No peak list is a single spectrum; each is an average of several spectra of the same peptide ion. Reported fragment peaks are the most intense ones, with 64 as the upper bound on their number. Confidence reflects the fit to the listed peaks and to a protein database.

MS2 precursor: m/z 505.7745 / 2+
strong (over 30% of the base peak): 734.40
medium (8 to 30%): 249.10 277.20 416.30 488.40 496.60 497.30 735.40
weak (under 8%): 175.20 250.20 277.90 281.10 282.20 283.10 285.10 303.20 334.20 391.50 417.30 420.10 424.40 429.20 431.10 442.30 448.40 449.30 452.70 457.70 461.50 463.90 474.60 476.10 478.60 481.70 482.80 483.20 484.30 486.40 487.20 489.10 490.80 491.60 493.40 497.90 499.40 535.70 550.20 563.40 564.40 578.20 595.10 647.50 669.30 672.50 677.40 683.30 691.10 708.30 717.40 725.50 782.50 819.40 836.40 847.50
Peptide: YLGNFLQR
Estimated confidence: 0.99
Modified residues: none
Calculated mass: 1009.5345 Da
Matched intensity: 63%
Backbone bonds with an ion: 7 of 7
Order taken from the database: none
Explained peaks: 175.20: y1; 303.20: y2; 416.30: y3; 563.40: y4; 677.40: y5; 734.40: y6; 847.50: y7; 424.40: y7++; 277.20: b2; 448.40: b4; 836.40: b7; 578.20: b5-NH3; 819.40: b7-NH3; 249.10: a2; 496.60: precursor-H2O++; 417.30: y3 iso1; 564.40: y4 iso1; 735.40: y6 iso1

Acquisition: Derived from Schizosaccharomyces pombe. The data were collected using CID fragmentation. MS2 resolution: low (0.5 m/z tolerance).